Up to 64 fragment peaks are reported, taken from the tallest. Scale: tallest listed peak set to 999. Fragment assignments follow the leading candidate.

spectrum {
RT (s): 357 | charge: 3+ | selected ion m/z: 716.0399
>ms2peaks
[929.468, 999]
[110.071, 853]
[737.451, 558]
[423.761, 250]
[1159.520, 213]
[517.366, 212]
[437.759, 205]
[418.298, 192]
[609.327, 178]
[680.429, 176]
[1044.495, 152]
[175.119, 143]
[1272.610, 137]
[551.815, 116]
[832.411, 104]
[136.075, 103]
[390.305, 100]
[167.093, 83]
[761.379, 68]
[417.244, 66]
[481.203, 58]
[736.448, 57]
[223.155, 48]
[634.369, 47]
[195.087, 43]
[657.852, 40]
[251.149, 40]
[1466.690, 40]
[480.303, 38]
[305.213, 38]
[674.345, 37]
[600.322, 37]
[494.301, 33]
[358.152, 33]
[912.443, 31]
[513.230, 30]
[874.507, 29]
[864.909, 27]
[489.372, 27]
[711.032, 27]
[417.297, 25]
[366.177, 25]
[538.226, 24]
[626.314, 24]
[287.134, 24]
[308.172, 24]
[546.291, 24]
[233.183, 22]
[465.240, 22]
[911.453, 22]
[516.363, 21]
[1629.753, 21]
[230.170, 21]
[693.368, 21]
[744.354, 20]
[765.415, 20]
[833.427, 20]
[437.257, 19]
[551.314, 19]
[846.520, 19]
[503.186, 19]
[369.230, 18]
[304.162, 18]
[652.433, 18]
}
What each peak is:
y1: 175.119
y2: 304.162
y3: 417.244
y4: 546.291
y5: 674.345
y6: 761.379
y7: 832.411
y8: 929.468
y8^2: 465.240
y9: 1044.495
y10: 1159.520
y11: 1272.610
y13: 1466.690
y14: 1629.753
y15^2: 864.909
b1: 418.298
b2: 517.366
b3: 680.429
b4: 737.451
b5: 874.507
b5^2: 437.759
b6^2: 494.301
b7^2: 551.815
b8^2: 609.327
b9^2: 657.852
b10^2: 693.368
y2-NH3: 287.134
y6-NH3: 744.354
y8-H2O: 911.453
y8-NH3: 912.443
b8-H2O^2: 600.322
a1: 390.305
a2: 489.372
a3: 652.433
a5: 846.520
internal GH-CO: 167.093
internal GH: 195.087
internal HL-CO: 223.155
internal HL: 251.149
internal GHL: 308.172
internal YGH: 358.152
internal HLD: 366.177
internal HLDD: 481.203
internal PASQE: 513.230
internal PASQEI: 626.314
imm(H): 110.071
imm(Y): 136.075
whole tag: 305.213
Matches: {"(tmtpro)-IVYGHLDDPASQEIER": "99%"}
PTMs: a TMTpro tag on the N-terminus | Share of listed intensity explained: 90% | From protein: Aconitate hydratase, mitochondrial (ACO2, Q99798) | Residues: 69-84 | Order not fixed by the main ion series: none

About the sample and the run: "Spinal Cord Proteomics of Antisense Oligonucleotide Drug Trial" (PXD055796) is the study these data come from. Taxon: Homo sapiens. Sample details: run type: fraction series; material: spinal cord tissue; extract: high-pH reversed-phase peptide fraction; fraction: 56. Peptides were produced with trypsin as the protease. The measurements used Orbitrap Astral as the mass spectrometer and HCD for fragmentation.